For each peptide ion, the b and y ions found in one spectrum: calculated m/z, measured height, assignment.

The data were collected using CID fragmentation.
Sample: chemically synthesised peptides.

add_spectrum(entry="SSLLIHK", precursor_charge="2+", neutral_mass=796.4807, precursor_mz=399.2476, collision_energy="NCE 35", moz=np.array([623.4239,510.3398,312.2156,355.7316,147.1128,651.3824,288.1554,175.0713,284.1717,514.3235,710.4559,401.2395,326.1949,255.6736]), I=np.array([100,92,51,43,32,31,27,25,20,7,6,1,1,1]), assignment=["y5","y4","y5++","y6++","y1","b6","b3","b2","y2","b5","y6","b4","b6++","y4++"])

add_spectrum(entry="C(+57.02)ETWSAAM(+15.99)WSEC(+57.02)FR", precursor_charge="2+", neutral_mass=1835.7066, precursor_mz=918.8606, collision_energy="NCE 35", moz=np.array([1102.4445,1260.5135,884.3719,698.2927,1031.4073,1173.4816,482.2180,611.2606,1446.5929,1139.4285,774.3239,391.1282,953.3492,1547.6406,735.2767,1226.4604,806.3138,1355.5031,1662.6022,723.8001,664.2396,290.0805,322.1874,577.2075,1515.5337,630.7604,516.2073,838.8452,587.2444,1676.6832]), I=np.array([100,99,90,89,70,65,43,42,30,27,26,24,23,19,16,15,14,13,12,12,10,10,8,8,5,2,2,1,1,1]), assignment=["y8","y10","y6","y5","y7","y9","y3","y4","y11","b9","y12++","b3","b8","y12","b6","b10","b7","b11","b13","y11++","b5","b2","y2","b4","b12","y10++","y7++","y13++","y9++","y13"])

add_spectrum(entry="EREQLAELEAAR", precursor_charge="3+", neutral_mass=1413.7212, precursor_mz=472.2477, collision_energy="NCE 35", moz=np.array([446.2358,428.7116,485.2536,364.1903,559.3198,688.3624,317.1932,549.7749,585.2935,280.1635,856.4159,246.1561,727.3734,656.3362,620.8120,380.2034,328.6718,344.6848,759.3995,175.1190,543.2521,436.7455,286.1510,415.1936,969.5000,223.6215,565.2960,272.1297,643.3466,500.7747,872.4836,208.1004,159.1002,143.5791,1098.5426]), I=np.array([100,70,59,57,55,54,53,41,31,28,21,19,16,15,13,12,10,10,9,7,6,4,4,2,2,2,1,1,1,1,1,1,1,1,1]), assignment=["y4","b7++","b8++","b6++","y5","y6","y3","b9++","b10++","y5++","b7","y2","b6","b5","b11++","y7++","b5++","y6++","y7","y1","b4","y8++","b2","b3","b8","y4++","y10++","b4++","y11++","y9++","y8","b3++","y3++","b2++","b9"])